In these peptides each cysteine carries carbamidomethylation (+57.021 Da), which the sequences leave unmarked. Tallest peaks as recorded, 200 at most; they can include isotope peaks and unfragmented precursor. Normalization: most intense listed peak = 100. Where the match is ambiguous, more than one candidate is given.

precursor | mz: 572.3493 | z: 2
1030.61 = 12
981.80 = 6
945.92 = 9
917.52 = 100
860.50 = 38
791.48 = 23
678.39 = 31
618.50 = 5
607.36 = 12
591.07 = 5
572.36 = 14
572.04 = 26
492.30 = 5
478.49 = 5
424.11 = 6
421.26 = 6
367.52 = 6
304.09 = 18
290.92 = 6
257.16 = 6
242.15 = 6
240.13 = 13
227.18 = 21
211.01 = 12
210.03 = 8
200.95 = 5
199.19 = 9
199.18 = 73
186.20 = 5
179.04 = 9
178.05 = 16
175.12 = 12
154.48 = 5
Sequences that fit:
1. LLGS(-18.01)LASVFVR, 90%
Formula: C54H90N14O13; Explained intensity: 65%; Cleavages seen: 8 of 10; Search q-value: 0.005; Protein: Histone deacetylase 4 (HDAC4, P56524); Residues: 738-748; Neutral mass: 1142.684 Da
Peak labels: y(1) = 175.12 | a(2) = 199.18 | b(2) = 227.18 | LGS(-18.01) internal = 240.13 | y(2)-NH3 = 257.16 | y(3) = 421.26 | y(5) = 607.36 | y(6) = 678.39 | y(7) = 791.48 | y(8) = 860.50 | y(9) = 917.52 | y(10) = 1030.61

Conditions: Sampled organism(s): Homo sapiens. Conditions of this sample: strain: SK-LMS-1; material: cell lysate; genotype: HDAC4-GFP expression; treatment: HDAC4-GFP pull-down (GFP-Trap beads); extract: immunoprecipitate, in-gel trypsin digest; method: nano LC-MS/MS, Top20 data-dependent acquisition. Proteins were digested with trypsin. How were the ions fragmented? By HCD.